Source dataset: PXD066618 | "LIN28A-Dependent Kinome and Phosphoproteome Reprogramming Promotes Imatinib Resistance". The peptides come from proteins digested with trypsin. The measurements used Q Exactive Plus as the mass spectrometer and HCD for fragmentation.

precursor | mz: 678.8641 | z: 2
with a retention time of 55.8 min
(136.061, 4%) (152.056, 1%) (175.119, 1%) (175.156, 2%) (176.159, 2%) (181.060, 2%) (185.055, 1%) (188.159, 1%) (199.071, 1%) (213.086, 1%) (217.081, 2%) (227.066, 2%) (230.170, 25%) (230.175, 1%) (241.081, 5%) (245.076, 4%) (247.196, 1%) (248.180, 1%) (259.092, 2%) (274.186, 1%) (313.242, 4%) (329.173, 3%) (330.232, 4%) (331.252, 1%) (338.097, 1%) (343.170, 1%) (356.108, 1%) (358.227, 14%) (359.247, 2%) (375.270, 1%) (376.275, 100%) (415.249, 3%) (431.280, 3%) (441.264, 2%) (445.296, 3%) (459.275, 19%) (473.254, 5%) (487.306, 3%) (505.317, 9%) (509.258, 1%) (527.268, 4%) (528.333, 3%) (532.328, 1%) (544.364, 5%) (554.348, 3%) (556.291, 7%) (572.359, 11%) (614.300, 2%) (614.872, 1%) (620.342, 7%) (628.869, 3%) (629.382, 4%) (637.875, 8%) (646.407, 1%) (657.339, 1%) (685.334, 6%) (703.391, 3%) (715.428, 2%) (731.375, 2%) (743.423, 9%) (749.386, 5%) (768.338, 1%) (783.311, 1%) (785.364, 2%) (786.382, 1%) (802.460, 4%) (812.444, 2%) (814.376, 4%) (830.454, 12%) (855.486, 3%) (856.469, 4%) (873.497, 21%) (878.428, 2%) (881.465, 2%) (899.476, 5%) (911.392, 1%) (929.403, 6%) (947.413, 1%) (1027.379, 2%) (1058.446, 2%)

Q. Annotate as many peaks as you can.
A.
376.275 → y1 +K(+229.16)
527.268 → y2 +C(+47.98)
614.300 → y3 +S
785.364 → y5 +GN
358.227 → b1 +(+229.16)-Q
459.275 → b2 +T
572.359 → b3 +I
629.382 → b4 +G
743.423 → b5 +N
830.454 → b6 +S
359.247 → y1-NH3
509.258 → y2-H2O
768.338 → y5-NH3
441.264 → b2-H2O
554.348 → b3-H2O
812.444 → b6-H2O
330.232 → a1
431.280 → a2
544.364 → a3
715.428 → a5
802.460 → a6
230.170 → cleaved tag

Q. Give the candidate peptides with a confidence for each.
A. (+229.16)-QTIGNSC(+47.98)K(+229.16)
Estimated confidence: 0.90